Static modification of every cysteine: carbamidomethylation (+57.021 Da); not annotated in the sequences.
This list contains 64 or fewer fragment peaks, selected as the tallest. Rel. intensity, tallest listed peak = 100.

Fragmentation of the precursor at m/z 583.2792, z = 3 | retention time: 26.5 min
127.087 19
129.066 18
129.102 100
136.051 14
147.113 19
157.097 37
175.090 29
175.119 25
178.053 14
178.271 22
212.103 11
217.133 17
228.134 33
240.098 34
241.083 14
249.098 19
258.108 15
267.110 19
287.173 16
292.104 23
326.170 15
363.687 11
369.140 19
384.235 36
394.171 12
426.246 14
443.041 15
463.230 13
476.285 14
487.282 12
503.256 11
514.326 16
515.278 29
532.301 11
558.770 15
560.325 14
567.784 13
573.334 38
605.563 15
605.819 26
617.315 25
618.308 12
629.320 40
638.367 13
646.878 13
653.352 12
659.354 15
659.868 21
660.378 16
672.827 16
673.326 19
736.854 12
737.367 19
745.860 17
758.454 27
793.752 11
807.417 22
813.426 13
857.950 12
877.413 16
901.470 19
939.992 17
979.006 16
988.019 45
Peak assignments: 147.113: y1 +K, 877.413: y7, 503.256: y8^2 +K, 567.784: y9^2 +E, 617.315: y10^2 +V, 745.860: y12^2 +EQ, 258.108: b2 +EQ, 129.102: y1-18, 558.770: y9-18^2, 672.827: y11-17^2, 736.854: y12-18^2, 240.098: b2-18, 241.083: b2-17, 369.140: b3-18, 673.326: y11-17^2 isotope
First choice: EQEQVEKCEQELAK
Probability: 90%
Calculated mass: 1746.8094 Da
Explained intensity: 26%
Bonds covered: 6 of 13
From protein: Sperm surface protein Sp17 (Spa17, Q62252)
Residues: 76-89
Protein's organism: Mus musculus
Residues the ladder does not order: E1-Q2, E3-Q4, C8-A13

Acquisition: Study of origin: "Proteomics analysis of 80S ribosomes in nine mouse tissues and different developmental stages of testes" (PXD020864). The material is from Mus musculus. Sample details: material: testis; time: adult; extract: 80S ribosome (monosome) proteins. Protein digestion was performed with trypsin. The peptide ions were fragmented by HCD; the mass spectrometer was Orbitrap Fusion Lumos.